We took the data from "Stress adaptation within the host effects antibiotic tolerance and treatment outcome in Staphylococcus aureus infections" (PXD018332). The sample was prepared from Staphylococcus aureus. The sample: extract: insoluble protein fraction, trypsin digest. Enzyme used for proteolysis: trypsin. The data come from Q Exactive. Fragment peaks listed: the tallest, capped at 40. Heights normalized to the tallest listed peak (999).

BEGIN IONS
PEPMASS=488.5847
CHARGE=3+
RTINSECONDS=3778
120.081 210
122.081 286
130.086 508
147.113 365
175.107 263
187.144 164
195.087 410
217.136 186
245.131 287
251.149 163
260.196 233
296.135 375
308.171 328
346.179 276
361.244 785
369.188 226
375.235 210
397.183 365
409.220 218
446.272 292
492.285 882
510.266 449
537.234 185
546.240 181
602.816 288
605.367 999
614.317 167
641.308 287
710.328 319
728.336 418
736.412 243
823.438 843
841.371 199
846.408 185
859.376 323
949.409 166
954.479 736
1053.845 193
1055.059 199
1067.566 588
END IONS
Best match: TTGHLMSMLMTLK, 99%
Modifications: none | Theoretical neutral mass: 1462.7346 Da | Precursor error: -1.6 ppm | Cleavages seen: 10 of 12 | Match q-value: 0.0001 | From protein: Argininosuccinate lyase (argH, P63582) | Position in protein: 300-312 | Protein's organism: Staphylococcus aureus | Neutral mass: 1462.732 Da | Residues whose order the peaks leave open: T1-G3
Annotated peaks:
130.086 → y1-NH3
147.113 → y1
175.107 → a2
195.087 → int(GH)
217.136 → int(LM-CO)
245.131 → int(LM)
251.149 → int(HL)
260.196 → y2
296.135 → int(TGH)
308.171 → int(GHL)
346.179 → int(LMT)
361.244 → y3
369.188 → a4
397.183 → b4
409.220 → int(TGHL)
492.285 → y4
510.266 → b5
602.816 → y10²⁺
605.367 → y5
641.308 → b6
710.328 → b7-H2O
728.336 → b7
736.412 → y6
823.438 → y7
841.371 → b8-H2O
859.376 → b8
954.479 → y8
1067.566 → y9